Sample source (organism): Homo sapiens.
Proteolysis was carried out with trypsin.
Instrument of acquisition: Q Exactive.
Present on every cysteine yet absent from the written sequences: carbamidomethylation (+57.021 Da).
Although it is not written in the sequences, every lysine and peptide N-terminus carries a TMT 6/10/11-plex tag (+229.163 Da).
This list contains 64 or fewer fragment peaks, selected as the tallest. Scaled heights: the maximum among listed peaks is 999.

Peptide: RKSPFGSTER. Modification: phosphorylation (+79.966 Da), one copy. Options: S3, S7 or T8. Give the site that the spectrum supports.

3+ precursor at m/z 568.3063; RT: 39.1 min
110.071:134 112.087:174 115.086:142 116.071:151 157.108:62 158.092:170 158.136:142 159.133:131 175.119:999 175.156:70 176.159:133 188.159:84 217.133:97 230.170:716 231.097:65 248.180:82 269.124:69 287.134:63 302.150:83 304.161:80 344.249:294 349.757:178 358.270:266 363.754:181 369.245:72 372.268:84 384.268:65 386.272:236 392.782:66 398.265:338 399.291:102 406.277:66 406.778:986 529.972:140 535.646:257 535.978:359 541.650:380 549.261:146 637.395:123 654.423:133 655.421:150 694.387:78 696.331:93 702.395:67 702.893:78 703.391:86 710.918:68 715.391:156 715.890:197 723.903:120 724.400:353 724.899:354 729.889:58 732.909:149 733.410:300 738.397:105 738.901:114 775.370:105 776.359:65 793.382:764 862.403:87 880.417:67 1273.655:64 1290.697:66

The modified site is S3, giving RKS[+79.9663]PFGSTER. y5 at 549.261, y6 at 696.331 and y7 at 793.382 will fit S3 but will not fit S7. y5 at 549.261, y6 at 696.331 and y7 at 793.382 can be explained by S3 but not by T8.

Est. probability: 99%
Annotation: 112.09 immonium R-NH3, 157.11 y1-H2O, 158.09 y1-NH3, 175.12 y1, 230.17 intact tag, 287.13 y2-NH3, 302.15 int PFG, 304.16 y2, 363.75 b2-NH3(2+), 372.27 b2(2+), 386.27 b1, 406.78 b3-H3PO4(2+), 535.65 p-H3PO4(3+), 535.98 p-H3PO4(3+) M+1, 549.26 y5, 696.33 y6, 775.37 y7-H2O, 776.36 y7-NH3, 793.38 y7, 862.40 y8-H3PO4